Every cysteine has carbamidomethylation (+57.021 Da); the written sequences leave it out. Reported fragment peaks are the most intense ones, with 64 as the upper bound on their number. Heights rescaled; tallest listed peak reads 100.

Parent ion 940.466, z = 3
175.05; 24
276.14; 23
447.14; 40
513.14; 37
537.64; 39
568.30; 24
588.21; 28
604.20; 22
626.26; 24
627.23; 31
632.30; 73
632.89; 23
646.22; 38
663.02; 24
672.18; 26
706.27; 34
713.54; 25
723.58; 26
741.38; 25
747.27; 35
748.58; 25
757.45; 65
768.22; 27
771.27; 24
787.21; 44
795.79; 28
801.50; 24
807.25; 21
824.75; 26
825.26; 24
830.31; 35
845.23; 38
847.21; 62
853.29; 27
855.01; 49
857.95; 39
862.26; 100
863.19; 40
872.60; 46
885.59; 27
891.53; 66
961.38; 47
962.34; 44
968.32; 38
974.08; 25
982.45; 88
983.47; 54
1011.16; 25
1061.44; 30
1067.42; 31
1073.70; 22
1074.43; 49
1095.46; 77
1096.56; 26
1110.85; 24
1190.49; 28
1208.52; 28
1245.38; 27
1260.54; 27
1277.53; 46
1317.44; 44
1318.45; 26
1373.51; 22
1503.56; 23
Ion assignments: y8+ at 862.26, b8+ at 982.45, b9+ at 1095.46, y6+ at 632.30, b8+ M+1 at 983.47, y10+ at 1074.43, y9+ at 961.38, y13+ at 1317.44, y4+ at 447.14, y8+ M+1 at 863.19, y10++ at 537.64, b4+ at 513.14, y7+ at 747.27, b7+ at 853.29, y12+ at 1260.54, b9+ M+1 at 1096.56, y14++ at 723.58, y13+ M+1 at 1318.45, y1+ at 175.05, b5+ at 626.26, b13-H2O++ at 771.27, b11+ at 1373.51
Interpretation: LRQDLNLEIYDEGGELVDDGKNTGR
Estimated confidence: 99%
Mods: none
Molecular formula: C118H191N35O45
Cleavages seen: 15 of 24
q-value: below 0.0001
Organism: Trichodesmium erythraeum
Measured neutral mass: 2818.376 Da

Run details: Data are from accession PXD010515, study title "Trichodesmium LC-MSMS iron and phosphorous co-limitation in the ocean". The sample was prepared from Trichodesmium erythraeum IMS101. Sample details: strain: IMS101. Enzyme used for proteolysis: trypsin. MS used: Orbitrap Fusion. Fragment masses are of low resolution, good to about 0.5 m/z.